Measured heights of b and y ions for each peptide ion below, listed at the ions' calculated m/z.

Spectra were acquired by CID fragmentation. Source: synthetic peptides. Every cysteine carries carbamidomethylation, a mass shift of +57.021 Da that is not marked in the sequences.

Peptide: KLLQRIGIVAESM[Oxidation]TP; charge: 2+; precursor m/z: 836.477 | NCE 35
242.186, 2 b2
355.270, 12 b3
364.154, 9 y3
405.271, 2 b7(2+)
451.186, 13 y4
461.813, 5 b8(2+)
483.329, 11 b4
511.348, 15 b9(2+)
546.866, 18 b10(2+)
580.228, 13 y5
595.316, 1 y11(2+)
611.388, 71 b11(2+)
639.430, 84 b5
651.265, 29 y6
654.904, 33 b12(2+)
659.345, 6 y12(2+)
715.887, 45 y13(2+)
728.421, 210 b13(2+)
750.334, 36 y7
752.514, 130 b6
772.429, 17 y14(2+)
778.945, 999 b14(2+)
809.536, 58 b7
863.418, 7 y8
920.439, 13 y9
922.620, 243 b8
1021.688, 391 b9
1033.523, 17 y10
1092.725, 185 b10
1189.625, 35 y11
1221.768, 252 b11
1308.800, 38 b12
1317.683, 23 y12
1430.767, 28 y13
1455.835, 20 b13
1543.851, 11 y14
1556.883, 3 b14

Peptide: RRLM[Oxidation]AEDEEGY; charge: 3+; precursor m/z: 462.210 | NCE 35
157.108, 1 b2(2+)
182.081, 127 y1
239.103, 127 y2
287.168, 1 b4(2+)
313.210, 1 b2
368.145, 11 y3
387.208, 6 b6(2+)
426.294, 3 b3
444.721, 22 b7(2+)
509.243, 58 b8(2+)
573.329, 13 b4
573.764, 564 b9(2+)
602.275, 999 b10(2+)
612.215, 3 y5
644.366, 1 b5
741.257, 2 y6
812.294, 1 y7
888.436, 1 b7

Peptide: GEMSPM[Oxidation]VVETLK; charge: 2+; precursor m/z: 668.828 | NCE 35
260.197, 46 y2
318.112, 48 b3
361.245, 69 y3
405.144, 245 b4
466.760, 355 y8(2+)
490.287, 209 y4
510.276, 77 y9(2+)
589.356, 328 y5
649.232, 41 b6
688.424, 107 y6
748.300, 121 b7
847.369, 212 b8
932.512, 999 y8
976.411, 84 b9
1019.544, 278 y9
1077.459, 72 b10
1150.585, 218 y10
1190.543, 154 b11

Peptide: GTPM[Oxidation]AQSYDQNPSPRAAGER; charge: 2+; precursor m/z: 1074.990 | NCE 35
503.257, 30 y5
591.802, 310 y11(2+)
602.260, 21 b6
649.316, 34 y12(2+)
659.358, 11 y6
689.292, 6 b7
730.847, 37 y13(2+)
756.411, 27 y7
774.363, 19 y14(2+)
838.393, 10 y15(2+)
843.443, 19 y8
852.356, 23 b8
859.384, 11 b16(2+)
873.911, 26 y16(2+)
923.413, 61 b18(2+)
940.496, 80 y9
947.429, 21 y17(2+)
967.383, 226 b9
987.934, 6 b19(2+)
995.955, 73 y18(2+)
1046.479, 8 y19(2+)
1054.539, 27 y10
1182.597, 999 y11
1209.484, 10 b11
1460.688, 16 y13
1717.760, 7 b16
1893.851, 14 y17
1974.861, 33 b19

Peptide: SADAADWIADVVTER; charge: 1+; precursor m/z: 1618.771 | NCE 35
504.278, 11 y4
531.205, 2 b6
603.346, 302 y5
717.284, 11 b7
718.373, 23 y6
789.410, 16 y7
830.368, 24 b8
901.405, 6 b9
902.494, 16 y8
1016.432, 10 b10
1088.573, 999 y9
1115.500, 19 b11
1203.600, 45 y10
1214.569, 6 b12
1274.638, 18 y11
1315.616, 2 b13
1345.675, 748 y12
1444.659, 9 b14
1460.702, 71 y13
1531.739, 10 y14